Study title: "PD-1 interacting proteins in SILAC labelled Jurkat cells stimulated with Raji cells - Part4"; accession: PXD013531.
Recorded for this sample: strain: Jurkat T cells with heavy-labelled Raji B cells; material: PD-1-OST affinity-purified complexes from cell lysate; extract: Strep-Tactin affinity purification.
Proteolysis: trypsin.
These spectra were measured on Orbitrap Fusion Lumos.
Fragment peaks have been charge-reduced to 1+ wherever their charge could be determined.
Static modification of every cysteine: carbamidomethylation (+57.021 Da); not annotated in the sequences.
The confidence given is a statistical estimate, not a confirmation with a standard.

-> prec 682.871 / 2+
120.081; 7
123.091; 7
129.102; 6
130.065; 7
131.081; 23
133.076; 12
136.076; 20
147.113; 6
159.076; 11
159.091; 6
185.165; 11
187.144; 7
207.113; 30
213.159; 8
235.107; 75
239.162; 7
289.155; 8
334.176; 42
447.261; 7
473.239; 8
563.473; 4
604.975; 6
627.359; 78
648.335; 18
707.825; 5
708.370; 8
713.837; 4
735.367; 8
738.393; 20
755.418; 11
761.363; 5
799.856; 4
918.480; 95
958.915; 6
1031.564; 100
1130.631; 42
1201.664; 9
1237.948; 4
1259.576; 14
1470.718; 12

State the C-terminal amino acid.
That is lysine (K).

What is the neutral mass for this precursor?
(m/z − 1.00728) × 2 = 1363.727 Da.

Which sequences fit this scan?
YAVLYQPLFDK(+8) (very high)

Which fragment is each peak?
120.081 [imm. F], 136.076 [imm. Y], 185.165 [int(VL-CO)], 207.113 [a2], 213.159 [int(VL)], 235.107 [b2], 334.176 [b3], 447.261 [b4], 473.239 [int(PLFD)], 627.359 [y5], 755.418 [y6], 918.480 [y7], 1031.564 [y8], 1130.631 [y9], 1201.664 [y10]

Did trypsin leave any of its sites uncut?
None present.

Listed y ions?
y5, y6, y7, y8, y9 and y10.